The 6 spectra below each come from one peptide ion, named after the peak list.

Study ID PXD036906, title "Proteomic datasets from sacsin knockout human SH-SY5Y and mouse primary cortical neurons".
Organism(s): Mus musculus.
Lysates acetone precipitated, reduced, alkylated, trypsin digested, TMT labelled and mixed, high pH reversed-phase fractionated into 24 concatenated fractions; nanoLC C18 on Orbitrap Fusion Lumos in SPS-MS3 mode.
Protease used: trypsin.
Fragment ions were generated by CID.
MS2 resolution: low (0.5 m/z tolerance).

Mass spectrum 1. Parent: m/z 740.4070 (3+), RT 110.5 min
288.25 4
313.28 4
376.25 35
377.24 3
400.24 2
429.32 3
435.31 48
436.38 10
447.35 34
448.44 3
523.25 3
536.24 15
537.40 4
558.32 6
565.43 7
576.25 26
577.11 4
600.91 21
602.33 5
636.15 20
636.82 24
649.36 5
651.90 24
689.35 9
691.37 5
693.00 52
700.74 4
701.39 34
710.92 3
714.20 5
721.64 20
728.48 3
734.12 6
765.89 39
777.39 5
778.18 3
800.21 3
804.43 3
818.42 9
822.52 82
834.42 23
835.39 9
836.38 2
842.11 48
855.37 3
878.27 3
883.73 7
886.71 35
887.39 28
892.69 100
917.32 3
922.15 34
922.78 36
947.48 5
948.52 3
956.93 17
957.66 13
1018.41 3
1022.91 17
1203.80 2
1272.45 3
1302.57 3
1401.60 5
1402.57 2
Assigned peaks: 376.25 [y1], 447.35 [y2], 576.25 [y3], 689.35 [y4], 818.42 [y5], 1302.57 [b10], 651.90 [b10^2], 1401.60 [b11], 701.39 [b11^2], 765.89 [b12^2], 822.52 [b13^2], 886.71 [b14^2], 922.78 [b15^2], 429.32 [y2-H2O], 558.32 [y3-H2O], 536.24 [b8-H2O^2 or b8-NH3^2], 377.24 [y1+i], 448.44 [y2+i], 577.11 [y3+i], 1402.57 [b11+i]
Possible peptides:
- [+229.1629]-ATIDEVETDVVEIEAK[+229.1629]: 90%
Explained intensity: 41%

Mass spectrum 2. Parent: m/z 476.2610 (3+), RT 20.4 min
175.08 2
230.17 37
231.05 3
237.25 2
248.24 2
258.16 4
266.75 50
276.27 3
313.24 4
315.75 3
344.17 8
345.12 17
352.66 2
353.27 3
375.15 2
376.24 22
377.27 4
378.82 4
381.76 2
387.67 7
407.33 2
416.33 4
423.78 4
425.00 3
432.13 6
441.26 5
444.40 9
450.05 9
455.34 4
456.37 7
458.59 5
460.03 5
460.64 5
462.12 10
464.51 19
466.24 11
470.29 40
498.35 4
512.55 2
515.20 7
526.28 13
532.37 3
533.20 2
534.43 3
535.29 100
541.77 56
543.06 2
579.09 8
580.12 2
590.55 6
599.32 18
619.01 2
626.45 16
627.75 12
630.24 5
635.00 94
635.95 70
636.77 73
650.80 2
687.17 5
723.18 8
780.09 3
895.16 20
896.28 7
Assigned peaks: 376.24 [y1], 532.37 [y2], 266.75 [y2^2], 352.66 [y4^2], 498.35 [y7^2], 541.77 [y8^2], 345.12 [b1], 432.13 [b2], 579.09 [b3], 723.18 [b5], 780.09 [b6], 895.16 [b7], 526.28 [b8^2], 470.29 [prec-H2O^3], 377.27 [y1+i], 580.12 [b3+i], 896.28 [b7+i]
Possible peptides:
- [+229.1629]-DSFGSGDRK[+229.1629]: 99%
Explained intensity: 30%

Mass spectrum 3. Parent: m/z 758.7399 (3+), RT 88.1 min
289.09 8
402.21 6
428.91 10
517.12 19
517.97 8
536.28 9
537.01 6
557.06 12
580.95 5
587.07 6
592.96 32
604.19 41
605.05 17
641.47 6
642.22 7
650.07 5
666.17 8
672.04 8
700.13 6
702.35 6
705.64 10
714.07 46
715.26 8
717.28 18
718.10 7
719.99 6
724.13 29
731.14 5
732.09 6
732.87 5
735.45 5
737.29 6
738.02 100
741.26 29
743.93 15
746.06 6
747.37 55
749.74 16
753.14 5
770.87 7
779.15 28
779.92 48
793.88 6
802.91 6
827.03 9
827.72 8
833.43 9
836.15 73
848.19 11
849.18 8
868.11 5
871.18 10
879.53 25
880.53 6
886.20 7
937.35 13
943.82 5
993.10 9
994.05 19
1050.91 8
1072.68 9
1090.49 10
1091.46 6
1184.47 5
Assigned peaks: 289.09 [y2], 402.21 [y3], 517.12 [y4], 604.19 [y5], 717.28 [y6], 848.19 [y7], 1090.49 [y9], 666.17 [y11^2], 1184.47 [b9], 592.96 [b9^2], 714.07 [b11^2], 779.15 [b12^2], 836.15 [b13^2], 879.53 [b14^2], 937.35 [b15^2], 737.29 [b5-H2O], 827.03 [b13-H2O^2], 517.97 [y4+i], 605.05 [y5+i], 718.10 [y6+i], 1091.46 [y9+i]
Possible peptides:
- [+229.1629]-AVLQNTSQINQMLSDLNR: 99%
Explained intensity: 41%

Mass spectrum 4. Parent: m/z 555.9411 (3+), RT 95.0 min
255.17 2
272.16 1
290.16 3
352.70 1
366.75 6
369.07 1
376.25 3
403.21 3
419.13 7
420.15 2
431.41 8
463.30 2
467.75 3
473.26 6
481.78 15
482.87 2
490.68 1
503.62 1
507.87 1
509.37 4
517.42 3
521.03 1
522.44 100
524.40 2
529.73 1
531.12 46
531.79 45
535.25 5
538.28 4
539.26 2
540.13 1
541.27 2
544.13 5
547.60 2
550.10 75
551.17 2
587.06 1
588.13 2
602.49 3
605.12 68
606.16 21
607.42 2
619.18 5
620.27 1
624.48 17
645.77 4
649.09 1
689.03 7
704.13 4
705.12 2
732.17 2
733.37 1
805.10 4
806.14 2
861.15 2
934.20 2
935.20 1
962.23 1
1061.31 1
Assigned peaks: 290.16 [y2], 419.13 [y3], 605.12 [y4], 704.13 [y5], 805.10 [y6], 403.21 [y6^2], 934.20 [y7], 467.75 [y7^2], 524.40 [y8^2], 619.18 [b4], 861.15 [b6], 431.41 [b6^2], 481.78 [b7^2], 531.12 [b8^2], 624.48 [b9^2], 522.44 [b8-H2O^2], 550.10 [prec-H2O^3], 420.15 [y3+i], 606.16 [y4+i], 620.27 [b4+i], 705.12 [y5+i], 806.14 [y6+i], 935.20 [y7+i]
Possible peptides:
- [+229.1629]-ASC[+57.0215]ALETVWEDR: 99%
Explained intensity: 75%

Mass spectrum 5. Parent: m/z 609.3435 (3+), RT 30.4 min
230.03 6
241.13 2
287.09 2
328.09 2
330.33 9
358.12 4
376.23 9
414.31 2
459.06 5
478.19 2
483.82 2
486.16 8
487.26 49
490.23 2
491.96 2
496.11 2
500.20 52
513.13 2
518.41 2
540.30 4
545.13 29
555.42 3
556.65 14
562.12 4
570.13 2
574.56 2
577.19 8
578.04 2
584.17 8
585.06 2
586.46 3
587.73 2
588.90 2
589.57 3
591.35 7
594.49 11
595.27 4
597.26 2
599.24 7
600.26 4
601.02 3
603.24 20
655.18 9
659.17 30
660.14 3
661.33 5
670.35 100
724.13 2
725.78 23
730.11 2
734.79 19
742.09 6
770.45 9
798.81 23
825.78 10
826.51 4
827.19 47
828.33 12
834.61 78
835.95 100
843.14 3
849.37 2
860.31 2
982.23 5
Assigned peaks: 376.23 [y1], 562.12 [y3], 659.17 [y4], 827.19 [y6], 586.46 [y9^2], 670.35 [y11^2], 734.79 [y12^2], 770.45 [y13^2], 287.09 [b1], 487.26 [b3], 655.18 [b5], 742.09 [b6], 843.14 [b7], 500.20 [b8^2], 545.13 [y3-NH3], 459.06 [a3], 725.78 [b13^2 or y12-H2O^2], 603.24 [prec-H2O^3], 660.14 [y4+i], 828.33 [y6+i]
Possible peptides:
- [+229.1629]-GAEPASTRPAPGEK[+229.1629]: 99%
Explained intensity: 54%

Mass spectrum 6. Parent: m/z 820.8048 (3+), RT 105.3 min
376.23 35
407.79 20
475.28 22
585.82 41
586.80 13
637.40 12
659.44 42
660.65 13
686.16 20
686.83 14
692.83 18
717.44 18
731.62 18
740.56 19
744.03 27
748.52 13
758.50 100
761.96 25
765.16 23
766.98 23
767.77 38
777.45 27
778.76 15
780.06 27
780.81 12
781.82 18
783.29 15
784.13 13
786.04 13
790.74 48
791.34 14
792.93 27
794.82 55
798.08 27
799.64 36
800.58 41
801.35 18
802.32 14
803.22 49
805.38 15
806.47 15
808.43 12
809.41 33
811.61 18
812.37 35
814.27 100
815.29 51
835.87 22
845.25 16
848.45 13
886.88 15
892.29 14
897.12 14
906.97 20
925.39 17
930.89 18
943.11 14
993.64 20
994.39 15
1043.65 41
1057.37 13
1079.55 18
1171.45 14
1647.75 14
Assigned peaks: 376.23 [y1], 475.28 [y2], 717.44 [y4], 1057.37 [b8], 585.82 [b9^2], 659.44 [b10^2], 767.77 [b12^2], 993.64 [b16^2], 758.50 [b12-H2O^2], 407.79 [y5^2 or b6^2], 814.27 [y5 or b6]
Possible peptides:
- [+229.1629]-SGLVVEDQLFDTLPLEVK[+229.1629]: 90%
Explained intensity: 28%